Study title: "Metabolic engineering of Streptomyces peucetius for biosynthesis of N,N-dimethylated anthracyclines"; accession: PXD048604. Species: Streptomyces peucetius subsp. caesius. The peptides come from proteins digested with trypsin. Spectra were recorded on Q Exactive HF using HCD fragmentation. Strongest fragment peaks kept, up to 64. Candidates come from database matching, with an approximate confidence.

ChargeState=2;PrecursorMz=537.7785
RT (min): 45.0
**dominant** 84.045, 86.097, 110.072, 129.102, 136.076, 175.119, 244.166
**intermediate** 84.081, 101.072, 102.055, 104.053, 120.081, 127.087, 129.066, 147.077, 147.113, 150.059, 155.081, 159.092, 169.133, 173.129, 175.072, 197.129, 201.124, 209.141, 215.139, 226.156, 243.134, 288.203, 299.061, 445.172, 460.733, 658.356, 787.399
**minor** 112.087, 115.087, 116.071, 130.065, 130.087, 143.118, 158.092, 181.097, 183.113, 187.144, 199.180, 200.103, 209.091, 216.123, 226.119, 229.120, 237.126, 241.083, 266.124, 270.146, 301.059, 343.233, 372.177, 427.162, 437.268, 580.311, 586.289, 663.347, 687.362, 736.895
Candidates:
1. SSLEEWVPK | 99%
Theoretical neutral mass: 1073.5393 Da
Mass error: +2.9 ppm
Matched intensity: 50%
Bond coverage: 6 of 8
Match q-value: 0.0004
Protein match: Ppx/GppA family phosphatase (OGH68_20655, A0ABY6ICQ5)
Stretches of unproven order: E5-W6
Labelled peaks: {"147.113": "y1 +K", "244.166": "y2 +P", "343.233": "y3 +V", "658.356": "y5 +EW", "787.399": "y6 +E", "175.072": "b2 +SS", "129.102": "y1-H2O", "130.087": "y1-NH3", "226.156": "y2-H2O", "270.146": "b3-H2O", "147.077": "a2", "372.177": "int(LEE)", "427.162": "int(EEW-H2O)", "445.172": "int(EEW)", "84.045": "immonium E-H2O", "84.081": "immonium K-NH3", "86.097": "immonium L/I", "102.055": "immonium E", "159.092": "immonium W"}